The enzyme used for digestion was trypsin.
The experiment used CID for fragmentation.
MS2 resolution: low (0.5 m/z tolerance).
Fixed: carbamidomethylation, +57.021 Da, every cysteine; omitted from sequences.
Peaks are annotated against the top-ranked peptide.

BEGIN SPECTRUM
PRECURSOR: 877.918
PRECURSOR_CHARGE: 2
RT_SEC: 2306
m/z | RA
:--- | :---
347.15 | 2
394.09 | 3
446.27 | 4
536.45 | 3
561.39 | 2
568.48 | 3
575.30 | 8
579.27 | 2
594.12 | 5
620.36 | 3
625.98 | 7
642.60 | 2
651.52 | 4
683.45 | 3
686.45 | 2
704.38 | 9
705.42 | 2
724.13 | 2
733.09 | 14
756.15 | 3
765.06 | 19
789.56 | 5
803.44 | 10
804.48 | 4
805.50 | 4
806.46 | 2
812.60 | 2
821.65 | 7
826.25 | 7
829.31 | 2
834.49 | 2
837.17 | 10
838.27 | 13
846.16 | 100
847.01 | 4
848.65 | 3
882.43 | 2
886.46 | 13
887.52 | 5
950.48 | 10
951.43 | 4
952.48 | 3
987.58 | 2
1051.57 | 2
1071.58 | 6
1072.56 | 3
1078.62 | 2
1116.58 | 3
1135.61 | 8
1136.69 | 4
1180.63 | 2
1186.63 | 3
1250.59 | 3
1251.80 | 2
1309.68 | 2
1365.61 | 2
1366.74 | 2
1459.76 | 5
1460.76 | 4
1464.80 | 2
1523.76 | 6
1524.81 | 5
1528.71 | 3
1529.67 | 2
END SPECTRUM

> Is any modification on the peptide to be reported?
Modified: yes (oxidation on M8).

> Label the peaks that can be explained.
347.15	y3+
446.27	y4+
568.48	y10++
575.30	y5+
620.36	b5+
625.98	y11++
683.45	y12++
704.38	y6+
705.42	y6+ M+1
765.06	y13++
803.44	y7+
804.48	y7+ M+1
805.50	b7+
806.46	b7+ M+1
950.48	y8+
951.43	y8+ M+1
952.48	b8+
1051.57	b9+
1078.62	y9+
1135.61	y10+
1136.69	y10+ M+1
1180.63	b10+
1250.59	y11+
1309.68	b11+
1365.61	y12+
1366.74	y12+ M+1
1523.76	b13+
1524.81	b13+ M+1
1528.71	y13+
1529.67	y13+ M+1

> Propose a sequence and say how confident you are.
ILYDDGKM[Oxidation]VEEVDGR
Confidence: 0.99